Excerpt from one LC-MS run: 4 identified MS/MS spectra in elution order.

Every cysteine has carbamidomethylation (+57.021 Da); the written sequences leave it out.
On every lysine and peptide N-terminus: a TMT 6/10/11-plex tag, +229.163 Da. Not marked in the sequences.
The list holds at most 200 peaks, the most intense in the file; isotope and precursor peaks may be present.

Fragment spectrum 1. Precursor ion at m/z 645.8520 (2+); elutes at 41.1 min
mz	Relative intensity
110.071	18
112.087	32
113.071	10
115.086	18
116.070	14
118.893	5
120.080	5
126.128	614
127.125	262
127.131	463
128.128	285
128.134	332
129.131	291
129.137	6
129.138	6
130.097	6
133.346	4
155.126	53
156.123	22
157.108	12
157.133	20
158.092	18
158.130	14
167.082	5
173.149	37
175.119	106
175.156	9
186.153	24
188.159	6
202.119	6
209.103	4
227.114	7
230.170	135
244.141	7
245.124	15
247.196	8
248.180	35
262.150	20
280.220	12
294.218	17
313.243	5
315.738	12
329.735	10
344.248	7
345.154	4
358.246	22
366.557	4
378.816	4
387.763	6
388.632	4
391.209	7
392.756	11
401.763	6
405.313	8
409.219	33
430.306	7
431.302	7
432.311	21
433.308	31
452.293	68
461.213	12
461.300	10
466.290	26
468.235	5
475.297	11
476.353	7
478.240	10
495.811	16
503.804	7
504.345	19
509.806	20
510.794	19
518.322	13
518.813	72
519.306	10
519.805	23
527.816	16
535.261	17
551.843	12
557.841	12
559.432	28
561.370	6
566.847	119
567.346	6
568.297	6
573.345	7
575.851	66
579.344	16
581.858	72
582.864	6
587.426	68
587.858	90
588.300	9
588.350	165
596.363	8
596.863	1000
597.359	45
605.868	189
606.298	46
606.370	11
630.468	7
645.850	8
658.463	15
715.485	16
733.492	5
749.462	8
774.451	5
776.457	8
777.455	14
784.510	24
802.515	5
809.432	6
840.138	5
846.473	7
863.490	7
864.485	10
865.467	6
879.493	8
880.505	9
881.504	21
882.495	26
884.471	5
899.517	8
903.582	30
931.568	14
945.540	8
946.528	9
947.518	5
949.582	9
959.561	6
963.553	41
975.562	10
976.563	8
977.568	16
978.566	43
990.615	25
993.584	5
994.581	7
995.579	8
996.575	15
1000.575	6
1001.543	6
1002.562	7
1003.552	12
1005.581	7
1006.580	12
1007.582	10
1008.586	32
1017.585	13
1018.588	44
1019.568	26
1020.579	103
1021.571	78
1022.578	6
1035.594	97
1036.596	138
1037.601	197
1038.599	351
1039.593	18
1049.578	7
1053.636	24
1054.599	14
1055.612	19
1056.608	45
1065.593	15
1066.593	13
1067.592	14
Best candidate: KAGS[Phospho]FSR, probability 99%
Ions assigned: 596.863 (parent-H3PO4²⁺), 126.128 (reporter ion), 127.131 (reporter ion), 128.134 (reporter ion), 129.131 (reporter ion), 128.128 (reporter ion), 127.125 (reporter ion), 230.170 (intact tag), 175.119 (y1), 587.426 (b1), 606.298 (y6-H3PO4), 597.359 (parent-H3PO4²⁺+i), 409.219 (y3), 112.087 (R-NH3 immonium), 559.432 (a1), 466.290 (b5-H3PO4²⁺), 784.510 (b4-H3PO4), 262.150 (y2), 509.806 (b6-H3PO4²⁺), 158.092 (y1-NH3), 535.261 (y5-H3PO4), 715.485 (b3), 245.124 (y2-NH3), 658.463 (b2), 931.568 (b5-H3PO4), 157.108 (y1-H2O), 392.756 (b4-H3PO4²⁺), 478.240 (y4-H3PO4), 645.850 (parent²⁺), 244.141 (y2-H2O), 391.209 (y3-H2O), 630.468 (a2), 129.137 (reporter ion), 129.138 (reporter ion), 120.080 (F immonium)

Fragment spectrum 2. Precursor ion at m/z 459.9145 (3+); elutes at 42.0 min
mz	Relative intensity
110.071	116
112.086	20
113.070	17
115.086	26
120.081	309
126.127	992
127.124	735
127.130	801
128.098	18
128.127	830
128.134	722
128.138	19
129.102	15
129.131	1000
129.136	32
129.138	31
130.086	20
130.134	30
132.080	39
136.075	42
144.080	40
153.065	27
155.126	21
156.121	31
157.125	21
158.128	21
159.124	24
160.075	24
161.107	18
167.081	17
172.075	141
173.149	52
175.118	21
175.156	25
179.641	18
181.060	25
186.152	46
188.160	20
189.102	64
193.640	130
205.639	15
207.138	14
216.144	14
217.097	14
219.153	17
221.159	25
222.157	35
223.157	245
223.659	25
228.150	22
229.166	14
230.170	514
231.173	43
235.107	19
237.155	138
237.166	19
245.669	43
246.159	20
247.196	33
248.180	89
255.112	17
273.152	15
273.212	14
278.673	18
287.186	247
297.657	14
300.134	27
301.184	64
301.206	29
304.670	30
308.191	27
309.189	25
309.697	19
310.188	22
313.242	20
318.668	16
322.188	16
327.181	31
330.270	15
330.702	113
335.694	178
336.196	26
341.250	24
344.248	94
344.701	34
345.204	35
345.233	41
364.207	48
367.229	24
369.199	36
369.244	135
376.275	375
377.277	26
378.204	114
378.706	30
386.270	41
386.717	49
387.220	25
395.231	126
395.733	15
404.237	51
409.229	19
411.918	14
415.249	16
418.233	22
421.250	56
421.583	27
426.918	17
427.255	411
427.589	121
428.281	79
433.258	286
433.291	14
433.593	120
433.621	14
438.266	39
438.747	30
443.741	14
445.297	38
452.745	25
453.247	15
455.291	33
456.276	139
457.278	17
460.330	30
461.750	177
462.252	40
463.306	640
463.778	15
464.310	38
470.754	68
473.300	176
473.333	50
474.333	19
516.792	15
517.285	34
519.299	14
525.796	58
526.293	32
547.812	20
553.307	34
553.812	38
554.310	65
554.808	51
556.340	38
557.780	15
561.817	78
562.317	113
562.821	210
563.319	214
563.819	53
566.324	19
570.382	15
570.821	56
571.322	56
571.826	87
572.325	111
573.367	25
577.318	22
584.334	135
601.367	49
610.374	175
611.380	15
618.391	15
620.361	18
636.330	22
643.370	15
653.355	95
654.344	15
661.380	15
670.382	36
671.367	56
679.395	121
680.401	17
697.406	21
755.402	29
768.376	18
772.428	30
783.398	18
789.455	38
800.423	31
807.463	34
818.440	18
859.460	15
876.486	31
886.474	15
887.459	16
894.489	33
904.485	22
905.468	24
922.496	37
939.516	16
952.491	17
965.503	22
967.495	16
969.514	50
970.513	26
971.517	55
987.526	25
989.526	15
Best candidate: RSQS[Phospho]FSK, probability 99%
Ions assigned: 129.131 (reporter ion), 126.127 (reporter ion), 128.127 (reporter ion), 127.130 (reporter ion), 127.124 (reporter ion), 128.134 (reporter ion), 463.306 (y2), 230.170 (intact tag), 427.255 (parent-H3PO4³⁺), 376.275 (y1), 120.081 (F immonium), 335.694 (b4-H3PO4²⁺), 473.300 (b2), 610.374 (y3), 456.276 (b2-NH3), 237.155 (b2²⁺), 584.334 (b3-NH3), 193.640 (b1²⁺), 427.589 (parent-H3PO4³⁺+i), 679.395 (y4-H3PO4), 301.184 (b3²⁺), 231.173 (intact tag+i), 386.270 (b1), 445.297 (y2-H2O), 464.310 (y2+i), 670.382 (b4-H3PO4), 894.489 (y6-H3PO4), 455.291 (b2-H2O), 129.136 (reporter ion), 129.138 (reporter ion), 130.134 (reporter ion), 377.277 (y1+i), 336.196 (b4-H3PO4²⁺+i), 452.745 (b6-H3PO4²⁺), 573.367 (a3), 228.150 (b2-H2O²⁺), 904.485 (b6-H3PO4), 112.086 (R-NH3 immonium), 409.229 (b5-H3PO4²⁺), 128.138 (reporter ion), 680.401 (y4-H3PO4+i), 457.278 (b2-NH3+i), 611.380 (y3+i), 453.247 (b6-H3PO4²⁺+i)

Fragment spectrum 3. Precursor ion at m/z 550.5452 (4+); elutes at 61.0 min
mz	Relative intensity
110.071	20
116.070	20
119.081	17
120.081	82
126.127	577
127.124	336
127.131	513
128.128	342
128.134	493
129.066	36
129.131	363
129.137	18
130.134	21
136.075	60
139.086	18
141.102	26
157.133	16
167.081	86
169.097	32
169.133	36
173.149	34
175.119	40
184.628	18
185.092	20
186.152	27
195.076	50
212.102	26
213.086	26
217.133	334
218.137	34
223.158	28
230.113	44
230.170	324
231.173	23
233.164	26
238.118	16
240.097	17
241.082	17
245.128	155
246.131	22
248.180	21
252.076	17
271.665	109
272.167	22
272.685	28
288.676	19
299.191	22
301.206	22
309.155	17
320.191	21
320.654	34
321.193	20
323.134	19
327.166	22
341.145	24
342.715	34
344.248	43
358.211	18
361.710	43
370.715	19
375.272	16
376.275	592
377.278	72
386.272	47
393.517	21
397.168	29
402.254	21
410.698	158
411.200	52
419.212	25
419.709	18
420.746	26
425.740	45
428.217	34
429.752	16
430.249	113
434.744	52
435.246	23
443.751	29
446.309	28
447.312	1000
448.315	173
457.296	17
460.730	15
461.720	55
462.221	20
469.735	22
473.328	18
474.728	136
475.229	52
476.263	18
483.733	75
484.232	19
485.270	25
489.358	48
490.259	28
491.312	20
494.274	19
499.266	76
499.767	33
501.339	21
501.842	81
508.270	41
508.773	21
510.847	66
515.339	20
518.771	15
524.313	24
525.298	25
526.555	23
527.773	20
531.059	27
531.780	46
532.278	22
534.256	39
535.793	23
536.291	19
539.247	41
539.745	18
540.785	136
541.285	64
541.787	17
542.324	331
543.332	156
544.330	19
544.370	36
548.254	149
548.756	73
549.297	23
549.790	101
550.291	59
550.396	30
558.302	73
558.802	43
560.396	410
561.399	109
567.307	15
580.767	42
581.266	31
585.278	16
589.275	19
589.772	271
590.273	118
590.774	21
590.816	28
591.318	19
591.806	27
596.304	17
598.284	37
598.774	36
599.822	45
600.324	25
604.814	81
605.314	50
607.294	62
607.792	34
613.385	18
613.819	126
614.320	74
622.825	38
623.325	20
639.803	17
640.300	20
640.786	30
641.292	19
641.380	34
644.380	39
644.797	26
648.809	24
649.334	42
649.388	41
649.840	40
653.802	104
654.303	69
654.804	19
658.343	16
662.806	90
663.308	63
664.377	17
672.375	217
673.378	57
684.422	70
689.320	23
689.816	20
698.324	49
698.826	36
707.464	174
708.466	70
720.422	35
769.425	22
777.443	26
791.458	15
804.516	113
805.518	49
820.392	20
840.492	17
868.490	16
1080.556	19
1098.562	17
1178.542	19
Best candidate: RSS[Phospho]PTQETQAPFIAK, probability 85%; else RS[Phospho]SPTQETQAPFIAK, probability 15%
These differ only in where the modification sits.
Ions assigned, taking the likeliest candidate: 447.312 (y2), 376.275 (y1), 126.127 (reporter ion), 127.131 (reporter ion), 128.134 (reporter ion), 560.396 (y3), 129.131 (reporter ion), 128.128 (reporter ion), 127.124 (reporter ion), 217.133 (int PF-CO), 542.324 (b3-H3PO4), 230.170 (intact tag), 589.772 (b8-H2O²⁺), 672.375 (y10-H2O²⁺), 707.464 (y4), 448.315 (y2+i), 410.698 (b5-H2O²⁺), 245.128 (int PF), 548.254 (b7²⁺), 474.728 (b6-H2O²⁺), 613.819 (b9-H3PO4²⁺), 590.273 (b8-H2O²⁺+i), 804.516 (y5), 271.665 (b3-H3PO4²⁺), 561.399 (y3+i), 653.802 (b9-H2O²⁺), 662.806 (b9²⁺), 120.081 (F immonium), 499.266 (b7-H3PO4²⁺), 483.733 (b6²⁺), 614.320 (b9-H3PO4²⁺+i), 548.756 (b7²⁺+i), 377.278 (y1+i), 708.466 (y4+i), 654.303 (b9-H2O²⁺+i), 663.308 (b9²⁺+i), 411.200 (b5-H2O²⁺+i), 434.744 (b6-H3PO4²⁺), 475.229 (b6-H2O²⁺+i), 698.324 (b10²⁺), 805.518 (y5+i), 386.272 (b1), 230.113 (int TQ), 649.334 (b10-H3PO4²⁺), 539.247 (b7-H2O²⁺), 649.840 (b10-H3PO4²⁺+i), 698.826 (b10²⁺+i), 598.774 (b8²⁺), 218.137 (int PF-CO+i), 320.654 (b3²⁺), 499.767 (b7-H3PO4²⁺+i), 169.097 (int AP), 141.102 (int AP-CO), 212.102 (int TQ-H2O), 231.173 (intact tag+i), 435.246 (b6-H3PO4²⁺+i), 689.320 (b10-H2O²⁺), 327.166 (int PTQ), 272.167 (b3-H3PO4²⁺+i), 246.131 (int PF+i), 320.191 (b4-H3PO4²⁺), 590.774 (b8-H2O²⁺+2i), 130.134 (reporter ion), 640.300 (b3), 689.816 (b10-H2O²⁺+i), 820.392 (b12²⁺), 370.715 (b5-H3PO4²⁺), 654.804 (b9-H2O²⁺+2i), 1178.542 (b8-H2O), 484.232 (b6²⁺+i), 129.137 (reporter ion), 419.709 (b5²⁺), 539.745 (b7-H2O²⁺+i), 358.211 (int PFI), 1098.562 (b8-H3PO4), 309.155 (int PTQ-H2O), 868.490 (b6-H3PO4)

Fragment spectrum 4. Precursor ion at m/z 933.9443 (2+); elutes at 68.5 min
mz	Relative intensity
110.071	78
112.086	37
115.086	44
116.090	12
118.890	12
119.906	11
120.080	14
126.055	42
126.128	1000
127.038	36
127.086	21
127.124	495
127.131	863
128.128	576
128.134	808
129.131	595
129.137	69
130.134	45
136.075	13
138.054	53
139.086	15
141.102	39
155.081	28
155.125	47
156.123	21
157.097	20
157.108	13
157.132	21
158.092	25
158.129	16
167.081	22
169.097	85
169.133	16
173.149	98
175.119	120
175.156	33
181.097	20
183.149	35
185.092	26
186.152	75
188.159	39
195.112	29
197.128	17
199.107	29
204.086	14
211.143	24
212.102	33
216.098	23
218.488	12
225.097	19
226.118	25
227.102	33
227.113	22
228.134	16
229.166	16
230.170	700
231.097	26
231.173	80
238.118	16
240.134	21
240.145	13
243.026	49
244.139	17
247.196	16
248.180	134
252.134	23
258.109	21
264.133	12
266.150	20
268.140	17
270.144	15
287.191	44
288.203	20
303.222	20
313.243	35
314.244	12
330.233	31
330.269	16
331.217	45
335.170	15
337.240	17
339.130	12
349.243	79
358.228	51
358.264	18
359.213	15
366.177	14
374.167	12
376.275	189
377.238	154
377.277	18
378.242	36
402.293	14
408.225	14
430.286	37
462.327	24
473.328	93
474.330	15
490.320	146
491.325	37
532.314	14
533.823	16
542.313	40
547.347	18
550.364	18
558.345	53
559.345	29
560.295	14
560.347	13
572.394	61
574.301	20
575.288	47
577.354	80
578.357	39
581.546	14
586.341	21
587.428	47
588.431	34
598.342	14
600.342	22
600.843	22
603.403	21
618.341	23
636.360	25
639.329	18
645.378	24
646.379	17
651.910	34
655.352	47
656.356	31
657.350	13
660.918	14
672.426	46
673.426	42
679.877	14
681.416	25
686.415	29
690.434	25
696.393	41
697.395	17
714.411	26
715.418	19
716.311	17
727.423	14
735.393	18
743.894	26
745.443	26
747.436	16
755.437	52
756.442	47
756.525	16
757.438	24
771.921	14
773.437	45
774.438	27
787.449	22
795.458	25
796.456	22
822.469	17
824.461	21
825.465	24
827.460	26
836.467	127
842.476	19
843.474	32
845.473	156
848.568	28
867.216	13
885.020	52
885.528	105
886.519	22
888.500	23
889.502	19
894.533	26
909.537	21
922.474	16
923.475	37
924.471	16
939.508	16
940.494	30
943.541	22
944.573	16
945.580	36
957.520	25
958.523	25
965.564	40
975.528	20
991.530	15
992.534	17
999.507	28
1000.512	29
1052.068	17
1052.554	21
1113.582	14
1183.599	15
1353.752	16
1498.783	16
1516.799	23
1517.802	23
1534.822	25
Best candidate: FLSHS[Phospho]TDS[Phospho]LNK, probability 85%; else FLSHST[Phospho]DS[Phospho]LNK, probability 5%
These differ only in where the modification sits.
Ions assigned, taking the likeliest candidate: 126.128 (reporter ion), 127.131 (reporter ion), 128.134 (reporter ion), 230.170 (intact tag), 129.131 (reporter ion), 128.128 (reporter ion), 127.124 (reporter ion), 376.275 (y1), 377.238 (b1), 490.320 (b2), 577.354 (b3), 231.173 (intact tag+i), 349.243 (a1), 110.071 (H immonium), 129.137 (reporter ion), 672.426 (y4-H3PO4), 130.134 (reporter ion), 578.357 (b3+i), 491.325 (b2+i), 378.242 (b1+i), 686.415 (a4), 1000.512 (b7-H3PO4+i), 999.507 (b7-H3PO4), 714.411 (b4), 462.327 (a2), 888.500 (y6-H3PO4), 787.449 (y5-H3PO4), 603.403 (y3), 889.502 (y6-H3PO4+i), 715.418 (b4+i), 358.264 (y1-H2O), 377.277 (y1+i), 120.080 (F immonium)

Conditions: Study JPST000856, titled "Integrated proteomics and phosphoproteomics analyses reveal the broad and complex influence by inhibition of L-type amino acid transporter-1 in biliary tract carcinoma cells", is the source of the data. The material is from Homo sapiens. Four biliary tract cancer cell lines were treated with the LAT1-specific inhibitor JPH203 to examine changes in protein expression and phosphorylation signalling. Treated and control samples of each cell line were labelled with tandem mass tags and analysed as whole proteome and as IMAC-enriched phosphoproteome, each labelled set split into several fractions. Sample details: strain: HuCCT1; material: biliary tract cancer cells; extract: IMAC phosphopeptide enrichment. Proteins were digested with trypsin. Run on Q Exactive.